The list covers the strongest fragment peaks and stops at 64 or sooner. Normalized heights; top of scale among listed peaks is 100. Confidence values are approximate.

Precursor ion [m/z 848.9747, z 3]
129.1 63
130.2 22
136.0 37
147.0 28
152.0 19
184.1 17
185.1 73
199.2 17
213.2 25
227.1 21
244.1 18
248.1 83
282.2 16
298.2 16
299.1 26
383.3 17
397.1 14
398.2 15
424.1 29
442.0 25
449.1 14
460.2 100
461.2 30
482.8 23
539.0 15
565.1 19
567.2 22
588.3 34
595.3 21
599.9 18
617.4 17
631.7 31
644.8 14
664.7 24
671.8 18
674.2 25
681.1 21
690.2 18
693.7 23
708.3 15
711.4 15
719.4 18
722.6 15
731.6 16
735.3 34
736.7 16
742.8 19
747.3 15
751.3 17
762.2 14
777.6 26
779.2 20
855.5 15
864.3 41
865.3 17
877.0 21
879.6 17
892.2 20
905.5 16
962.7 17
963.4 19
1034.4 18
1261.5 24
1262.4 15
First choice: VIS(ph)DS(ph)ES(ph)DIGGS(ph)DVEFKPDTK
Confidence in the match: 0.99
Precursor error: -0.5 ppm; Share of listed intensity explained: 43%; Protein: DNA mismatch repair protein Msh6 (Msh6, P54276); Residues: 250-270; Neutral mass: 2543.902 Da; Order not shown by the fragments: V1-I2, S3-D8, I9-D13, P18-D19
Fragment annotation:
| m/z | ion |
|---|---|
| 460.2 | y4 |
| 248.1 | y2 |
| 185.1 | a2 |
| 129.1 | y1-H2O |
| 864.3 | y7 |
| 588.3 | y5 |
| 735.3 | y6 |
| 631.7 | y12-H3PO4 2+ |
| 461.2 | y4 isotope |
| 147.0 | y1 |
| 213.2 | b2 |
| 963.4 | y8 |
| 742.8 | b13-H3PO4 2+ |
| 1034.4 | y18-H3PO4 2+ or b17-H2O 2+ |
| 865.3 | y7 isotope |
| 282.2 | b3-H3PO4 |
| 736.7 | y13 2+ |
| 397.1 | b4-H3PO4 |

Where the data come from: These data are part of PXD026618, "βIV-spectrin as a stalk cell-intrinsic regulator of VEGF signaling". The biological material was derived from Mus musculus. Sample conditions: material: endothelial cells; extract: phosphopeptide enrichment, TiO2. The peptides were measured on Orbitrap Fusion Lumos. Fragment masses are of low resolution, good to about 0.5 m/z.